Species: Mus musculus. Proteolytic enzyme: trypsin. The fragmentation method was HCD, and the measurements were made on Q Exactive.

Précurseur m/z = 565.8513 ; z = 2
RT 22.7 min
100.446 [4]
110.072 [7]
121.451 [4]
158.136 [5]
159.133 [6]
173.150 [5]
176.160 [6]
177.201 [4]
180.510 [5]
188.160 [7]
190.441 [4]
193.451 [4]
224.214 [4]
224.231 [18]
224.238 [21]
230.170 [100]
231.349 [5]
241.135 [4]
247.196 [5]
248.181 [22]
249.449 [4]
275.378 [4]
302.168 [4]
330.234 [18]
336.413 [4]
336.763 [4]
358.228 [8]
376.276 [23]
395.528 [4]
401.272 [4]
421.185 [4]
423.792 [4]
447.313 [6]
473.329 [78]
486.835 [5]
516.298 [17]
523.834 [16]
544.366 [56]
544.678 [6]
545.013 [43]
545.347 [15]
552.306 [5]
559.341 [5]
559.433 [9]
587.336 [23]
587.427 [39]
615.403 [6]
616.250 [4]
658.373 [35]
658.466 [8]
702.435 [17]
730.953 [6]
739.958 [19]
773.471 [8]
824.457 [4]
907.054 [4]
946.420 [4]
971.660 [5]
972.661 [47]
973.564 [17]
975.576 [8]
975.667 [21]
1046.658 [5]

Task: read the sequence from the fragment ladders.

For precursor m/z 565.8513 and charge 2+: neutral mass 1129.688 Da.

The y ions, taken from the C-terminus, build up from water plus a proton (19.018):
y1 376.276: +357.258 = K(+229.16)
y2 473.329: +97.053 = P
y3 544.366: +71.037 = A
y4 615.403: +71.037 = A
y5 702.435: +87.032 = S
y6 773.471: +71.036 = A
Last y ion to whole peptide (MH+): 357.22 = Q with the terminal +229.16

b-ion series, N-terminus onward, starting at 1.007 (a proton):
b1 358.228: +357.221 = Q with the terminal +229.16
b3 516.298: +158.070 = maybe A + S, or G + T; order not shown
b4 587.336: +71.038 = A
b5 658.373: +71.037 = A
From the final b ion to the whole peptide (MH+ minus water): 454.31 = maybe K(+229.16) + P; order not shown

Answer: the peptide is (tmt)-QASAAPK(tmt), with calculated mass 1129.686 Da.

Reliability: 0.99
Peaks accounted for:
230.170,whole tag
473.329,y(2)
544.366,y(3)
658.373,b(5)
376.276,y(1)
587.336,b(4)
330.234,a(1)
702.435,y(5)
516.298,b(3)
773.471,y(6)
358.228,b(1)
615.403,y(4)
559.341,a(4)
401.272,a(2)